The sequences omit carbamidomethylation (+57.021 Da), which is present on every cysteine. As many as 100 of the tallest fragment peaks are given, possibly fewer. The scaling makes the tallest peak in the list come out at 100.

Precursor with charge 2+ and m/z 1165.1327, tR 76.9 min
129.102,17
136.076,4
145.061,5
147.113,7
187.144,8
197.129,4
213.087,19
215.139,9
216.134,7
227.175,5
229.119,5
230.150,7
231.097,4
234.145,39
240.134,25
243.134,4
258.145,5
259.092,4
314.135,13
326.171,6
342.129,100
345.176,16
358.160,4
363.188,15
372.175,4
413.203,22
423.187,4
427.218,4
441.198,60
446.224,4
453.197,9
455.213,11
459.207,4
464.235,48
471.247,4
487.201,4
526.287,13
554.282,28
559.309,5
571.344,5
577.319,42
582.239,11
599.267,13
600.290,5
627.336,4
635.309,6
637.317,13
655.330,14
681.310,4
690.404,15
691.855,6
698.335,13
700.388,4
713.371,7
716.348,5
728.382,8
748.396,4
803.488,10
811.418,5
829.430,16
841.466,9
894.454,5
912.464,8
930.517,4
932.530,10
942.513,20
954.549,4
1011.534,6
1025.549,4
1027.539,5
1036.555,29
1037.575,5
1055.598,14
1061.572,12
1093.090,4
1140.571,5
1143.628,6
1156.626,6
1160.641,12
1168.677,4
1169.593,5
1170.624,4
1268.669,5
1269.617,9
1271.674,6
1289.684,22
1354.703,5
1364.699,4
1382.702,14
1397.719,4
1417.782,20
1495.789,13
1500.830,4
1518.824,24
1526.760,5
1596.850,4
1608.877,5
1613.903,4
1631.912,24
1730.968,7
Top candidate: (carb)-TLPDEVLTKEVEELILTESK
Est. probability: 90%
Organism: Homo sapiens
Measured neutral mass: 2328.251 Da
Order not fixed by the main ion series: P3-D4
Labelled peaks: {"y1-H2O": 129.10, "b1": 145.06, "y1": 147.11, "LT-CO internal": 187.14, "LT-H2O internal": 197.13, "PD internal": 213.09, "LT internal": 215.14, "y2-H2O": 216.13, "LI internal": 227.18, "EV internal": 229.12, "a2": 230.15, "TE internal": 231.10, "y2": 234.15, "b2-H2O": 240.13, "EL internal": 243.13, "b2": 258.15, "EE internal": 259.09, "LPD internal": 326.17, "PDE internal": 342.13, "y3-H2O": 345.18, "EVE internal": 358.16, "y3": 363.19, "EEL internal": 372.18, "PDEV internal": 441.20, "y4-H2O": 446.22, "LPDE internal": 455.21, "y4": 464.24, "VEEL internal": 471.25, "EVEE internal": 487.20, "PDEVL internal": 554.28, "y5-H2O": 559.31, "y5": 577.32, "b5": 599.27, "PDEVLT internal": 655.33, "y6": 690.40, "b6": 698.34, "y12-H2O^2": 700.39, "y7": 803.49, "b7": 811.42, "b8-H2O": 894.45, "b8": 912.46, "y16^2": 930.52, "y8": 932.53, "y18^2": 1036.56, "y9": 1061.57, "y19^2": 1093.09, "y10": 1160.64, "b11": 1268.67, "y11-H2O": 1271.67, "y11": 1289.68, "b12": 1397.72, "y12": 1417.78, "y13": 1518.82, "b13": 1526.76, "y14-H2O": 1613.90, "y14": 1631.91, "y15": 1730.97}

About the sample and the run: The sample derives from Homo sapiens. Recorded for this sample: clinical group: histologically normal; time: adult; material: natural killer cells; extract: basic reversed-phase peptide fractionation; method: basic reversed-phase fractionation, LTQ Orbitrap Elite; fraction: 11. Digestion: trypsin. Precursor fragmentation: HCD.